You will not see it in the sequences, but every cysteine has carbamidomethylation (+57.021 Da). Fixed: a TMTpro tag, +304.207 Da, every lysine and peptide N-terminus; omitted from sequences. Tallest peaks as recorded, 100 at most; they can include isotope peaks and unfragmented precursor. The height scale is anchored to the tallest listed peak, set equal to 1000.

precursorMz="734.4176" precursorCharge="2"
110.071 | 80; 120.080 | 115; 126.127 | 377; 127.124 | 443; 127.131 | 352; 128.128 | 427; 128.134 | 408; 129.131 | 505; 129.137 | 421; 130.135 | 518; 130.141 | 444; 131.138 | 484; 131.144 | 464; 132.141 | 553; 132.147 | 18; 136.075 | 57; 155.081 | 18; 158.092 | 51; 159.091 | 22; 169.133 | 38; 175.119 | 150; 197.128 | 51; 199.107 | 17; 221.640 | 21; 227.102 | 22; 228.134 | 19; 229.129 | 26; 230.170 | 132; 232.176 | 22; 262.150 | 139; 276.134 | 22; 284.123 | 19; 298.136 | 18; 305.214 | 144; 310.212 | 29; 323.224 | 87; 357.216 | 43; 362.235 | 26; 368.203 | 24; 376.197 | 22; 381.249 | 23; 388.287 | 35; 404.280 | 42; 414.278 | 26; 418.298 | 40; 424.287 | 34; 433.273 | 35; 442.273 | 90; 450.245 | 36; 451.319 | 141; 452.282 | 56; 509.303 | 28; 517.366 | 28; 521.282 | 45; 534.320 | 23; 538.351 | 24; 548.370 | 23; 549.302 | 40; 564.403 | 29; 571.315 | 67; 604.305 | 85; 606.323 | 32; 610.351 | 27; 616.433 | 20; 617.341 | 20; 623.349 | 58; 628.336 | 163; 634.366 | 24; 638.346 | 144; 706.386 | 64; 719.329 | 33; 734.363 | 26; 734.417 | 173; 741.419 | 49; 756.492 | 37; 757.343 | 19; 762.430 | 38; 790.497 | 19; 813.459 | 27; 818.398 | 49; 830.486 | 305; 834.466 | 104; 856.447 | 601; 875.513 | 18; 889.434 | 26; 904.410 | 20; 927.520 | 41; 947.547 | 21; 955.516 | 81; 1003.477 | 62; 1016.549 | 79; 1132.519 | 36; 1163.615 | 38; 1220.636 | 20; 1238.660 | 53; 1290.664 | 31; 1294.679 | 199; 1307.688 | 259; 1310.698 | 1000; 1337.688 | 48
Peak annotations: y1 (175.119); y4 (450.245); y5 (521.282); y6 (634.366); y8 (830.486); y10 (1016.549); b1 (452.282); b2 (509.303); b3 (638.346); b5 (834.466); b6 (947.547); y1-NH3 (158.092); y2-NH3 (229.129); y3-NH3 (376.197); y6-NH3 (617.341); y8-NH3 (813.459); a1 (424.287); a3 (610.351); precursor 2+ (734.417); internal AGF (276.134); internal GEP (284.123); internal PVL (310.212); internal PVLA (381.249); immonium F (120.080); cleaved tag (305.214); reporter (126.127); reporter (127.124); reporter (127.131); reporter (128.128); reporter (128.134); reporter (129.131); reporter (129.137); reporter (130.135); reporter (130.141); reporter (131.138); reporter (131.144); reporter (132.141); reporter (132.147)
Sequence: FGEPVLAGFAR (secure)
Modified residues: only the fixed ones
Formula: C63[13C]7H107N15[15N]2O17
Monoisotopic mass: 1466.8206 Da
Bond coverage: 7 of 10
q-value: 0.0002
From protein: Phosphoribosylformylglycinamidine synthase (Pfas, Q5SUR0)
Location: 396-406
Taxon: Mus musculus

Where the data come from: In terms of species, the sample is from Mus musculus. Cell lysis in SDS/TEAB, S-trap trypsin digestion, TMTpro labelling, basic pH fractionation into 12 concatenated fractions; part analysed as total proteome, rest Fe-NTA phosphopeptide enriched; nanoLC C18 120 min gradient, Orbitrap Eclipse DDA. Experimental condition: material: chondrocytes; extract: total protein (unenriched); fraction: 01. The digesting enzyme was trypsin.